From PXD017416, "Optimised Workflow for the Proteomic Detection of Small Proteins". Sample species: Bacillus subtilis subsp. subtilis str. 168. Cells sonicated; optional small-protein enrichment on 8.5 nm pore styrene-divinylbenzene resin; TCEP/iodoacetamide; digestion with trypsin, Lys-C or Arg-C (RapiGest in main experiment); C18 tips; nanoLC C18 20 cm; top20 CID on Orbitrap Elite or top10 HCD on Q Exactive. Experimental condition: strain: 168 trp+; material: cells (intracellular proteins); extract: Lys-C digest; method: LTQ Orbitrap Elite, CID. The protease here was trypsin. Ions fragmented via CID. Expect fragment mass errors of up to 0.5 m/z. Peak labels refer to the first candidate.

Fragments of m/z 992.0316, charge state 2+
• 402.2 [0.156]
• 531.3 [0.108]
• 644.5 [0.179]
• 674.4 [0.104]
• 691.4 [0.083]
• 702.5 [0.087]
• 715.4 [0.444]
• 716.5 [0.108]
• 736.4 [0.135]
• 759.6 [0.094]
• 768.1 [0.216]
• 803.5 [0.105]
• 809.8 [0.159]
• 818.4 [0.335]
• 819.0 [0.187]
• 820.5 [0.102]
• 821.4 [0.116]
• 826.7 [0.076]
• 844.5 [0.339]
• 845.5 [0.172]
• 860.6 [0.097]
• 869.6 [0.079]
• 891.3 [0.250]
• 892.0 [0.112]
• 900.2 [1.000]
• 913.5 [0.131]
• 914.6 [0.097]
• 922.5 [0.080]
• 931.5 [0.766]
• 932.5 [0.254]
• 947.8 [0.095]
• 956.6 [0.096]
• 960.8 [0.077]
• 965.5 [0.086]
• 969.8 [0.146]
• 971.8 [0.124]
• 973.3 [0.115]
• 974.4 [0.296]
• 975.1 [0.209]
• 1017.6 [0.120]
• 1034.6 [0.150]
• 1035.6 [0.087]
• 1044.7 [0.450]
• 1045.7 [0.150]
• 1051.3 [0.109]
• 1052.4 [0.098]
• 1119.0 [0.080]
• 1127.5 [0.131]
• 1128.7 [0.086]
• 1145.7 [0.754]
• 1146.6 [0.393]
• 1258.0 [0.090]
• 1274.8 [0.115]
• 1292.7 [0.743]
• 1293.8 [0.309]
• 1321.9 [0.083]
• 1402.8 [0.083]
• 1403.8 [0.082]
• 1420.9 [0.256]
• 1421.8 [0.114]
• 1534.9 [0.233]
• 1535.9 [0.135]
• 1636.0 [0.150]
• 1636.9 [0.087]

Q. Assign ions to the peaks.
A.
402.2  y3 +RVK
531.3  y4 +E
644.5  y5 +L
715.4  y6 +A
844.5  y7 +E
931.5  y8 +S
1044.7  y9 +L
1145.7  y10 +T
1292.7  y11 +F
1420.9  y12 +Q
1534.9  y13 +N
768.1  y13^2
1636.0  y14 +T
818.4  y14^2
900.2  y15^2 +Y
956.6  y16^2 +L
691.4  b6
869.6  b15^2
913.5  y8-18
1274.8  y11-18
1402.8  y12-18
674.4  b6-17
821.4  b7-17
922.5  b8-17
1034.6  b9-18
716.5  y6 isotope
845.5  y7 isotope
914.6  y8-18 isotope
932.5  y8 isotope
1035.6  b9-18 isotope
1045.7  y9 isotope
1146.6  y10 isotope
1293.8  y11 isotope
1421.8  y12 isotope
1535.9  y13 isotope
1636.9  y14 isotope

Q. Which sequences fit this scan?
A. ALYTNQFTLSEALERVK
Est. probability: 99%

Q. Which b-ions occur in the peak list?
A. b6 and b15.

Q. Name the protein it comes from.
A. 1-(5-phosphoribosyl)-5-[(5-phosphoribosylamino)methylideneamino] imidazole-4-carboxamide isomerase (hisA, O35006), residues 227 to 243.

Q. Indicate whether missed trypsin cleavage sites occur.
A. The chain stayed uncut after R15, which makes 1.